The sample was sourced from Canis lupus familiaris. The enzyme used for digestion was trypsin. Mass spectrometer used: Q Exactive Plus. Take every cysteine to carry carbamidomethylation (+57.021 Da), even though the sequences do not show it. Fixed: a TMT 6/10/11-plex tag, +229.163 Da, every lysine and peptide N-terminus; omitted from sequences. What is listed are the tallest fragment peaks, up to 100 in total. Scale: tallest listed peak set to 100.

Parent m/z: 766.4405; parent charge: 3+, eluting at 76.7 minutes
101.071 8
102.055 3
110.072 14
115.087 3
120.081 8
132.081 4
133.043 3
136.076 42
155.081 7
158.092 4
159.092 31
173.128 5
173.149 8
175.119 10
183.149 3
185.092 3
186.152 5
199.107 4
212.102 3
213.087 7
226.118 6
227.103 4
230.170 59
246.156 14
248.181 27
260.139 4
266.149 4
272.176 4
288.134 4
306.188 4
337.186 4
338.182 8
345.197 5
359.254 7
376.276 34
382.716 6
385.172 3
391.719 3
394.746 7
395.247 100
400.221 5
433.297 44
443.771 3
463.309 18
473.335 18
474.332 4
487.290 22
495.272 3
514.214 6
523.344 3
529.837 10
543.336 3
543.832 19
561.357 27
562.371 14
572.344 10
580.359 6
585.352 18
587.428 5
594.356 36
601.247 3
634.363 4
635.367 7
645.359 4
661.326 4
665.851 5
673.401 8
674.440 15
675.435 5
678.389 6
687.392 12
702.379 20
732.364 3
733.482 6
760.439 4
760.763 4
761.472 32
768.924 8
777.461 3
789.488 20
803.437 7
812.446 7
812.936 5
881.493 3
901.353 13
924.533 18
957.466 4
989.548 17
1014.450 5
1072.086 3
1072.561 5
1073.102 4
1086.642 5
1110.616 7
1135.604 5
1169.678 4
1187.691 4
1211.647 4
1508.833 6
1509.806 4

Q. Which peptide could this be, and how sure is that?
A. KSDPSLTWYSLQGK
Chance of being right: 0.99
Next best: -

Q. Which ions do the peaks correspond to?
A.
m/z 101.071: Q immonium
m/z 136.076: Y immonium
m/z 159.092: W immonium
m/z 185.092: internal PS
m/z 213.087: internal DP
m/z 230.170: cleaved tag
m/z 260.139: internal TW-CO
m/z 288.134: internal TW
m/z 376.276: y1
m/z 395.247: b3 2+
m/z 433.297: y2
m/z 443.771: b4 2+
m/z 487.290: b5 2+
m/z 543.832: b6 2+
m/z 561.357: y3
m/z 585.352: b7-H2O 2+
m/z 587.428: b1
m/z 594.356: b7 2+
m/z 674.440: y4
m/z 678.389: b8-H2O 2+
m/z 687.392: b8 2+
m/z 760.439: p-H2O 3+
m/z 760.763: p-NH3 3+
m/z 761.472: y5
m/z 768.924: b9 2+
m/z 789.488: b3
m/z 803.437: b10-H2O 2+
m/z 812.446: b10 2+
m/z 924.533: y6
m/z 1110.616: y7
m/z 1508.833: y11

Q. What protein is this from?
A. Transferrin-like domain-containing protein (LOC477072, A0A8I3SCJ9), residues 453 to 466; it is shared, with other genes numbering 1.

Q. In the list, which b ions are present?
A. b1, b3, b4, b5, b6, b7, b8, b9 and b10.